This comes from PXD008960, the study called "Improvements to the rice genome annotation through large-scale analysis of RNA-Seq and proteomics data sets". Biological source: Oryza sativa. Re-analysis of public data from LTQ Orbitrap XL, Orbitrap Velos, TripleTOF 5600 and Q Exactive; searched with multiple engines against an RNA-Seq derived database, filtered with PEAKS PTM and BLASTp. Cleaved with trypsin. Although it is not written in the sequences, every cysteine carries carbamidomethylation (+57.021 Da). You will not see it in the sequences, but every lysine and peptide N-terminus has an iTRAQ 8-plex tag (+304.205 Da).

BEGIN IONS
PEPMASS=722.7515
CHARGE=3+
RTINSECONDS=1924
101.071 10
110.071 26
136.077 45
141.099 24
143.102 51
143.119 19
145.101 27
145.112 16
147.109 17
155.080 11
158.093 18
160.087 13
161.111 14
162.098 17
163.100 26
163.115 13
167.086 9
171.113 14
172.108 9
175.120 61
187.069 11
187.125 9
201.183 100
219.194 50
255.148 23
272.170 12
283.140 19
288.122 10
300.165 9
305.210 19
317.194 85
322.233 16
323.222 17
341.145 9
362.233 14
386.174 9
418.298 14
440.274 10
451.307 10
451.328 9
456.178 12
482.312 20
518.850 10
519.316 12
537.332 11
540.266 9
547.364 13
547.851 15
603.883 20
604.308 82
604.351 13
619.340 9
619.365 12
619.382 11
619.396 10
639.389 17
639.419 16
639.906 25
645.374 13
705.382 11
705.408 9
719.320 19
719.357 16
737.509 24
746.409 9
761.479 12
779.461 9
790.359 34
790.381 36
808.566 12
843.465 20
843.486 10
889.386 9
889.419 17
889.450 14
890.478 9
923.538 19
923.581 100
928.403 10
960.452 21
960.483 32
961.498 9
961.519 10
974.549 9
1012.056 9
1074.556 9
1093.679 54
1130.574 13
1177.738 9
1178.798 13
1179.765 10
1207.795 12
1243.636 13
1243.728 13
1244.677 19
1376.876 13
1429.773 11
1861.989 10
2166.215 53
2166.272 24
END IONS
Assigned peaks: [(158.093, "y1-NH3"), (175.120, "y1"), (288.122, "int DAT"), (300.165, "y3-NH3"), (317.194, "y3"), (603.883, "b6^2"), (604.308, "y6"), (719.320, "y7"), (737.509, "b1"), (790.359, "y8"), (889.450, "y9"), (923.581, "b3"), (960.483, "y10"), (1093.679, "b5"), (1130.574, "y12"), (1376.876, "b8")]
Peptide candidates:
- KADIGIAVADATDAAR, high
Precursor error: +2.8 ppm | Backbone bonds with an ion: 11 of 15 | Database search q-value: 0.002 | Precursor neutral mass: 2165.233 Da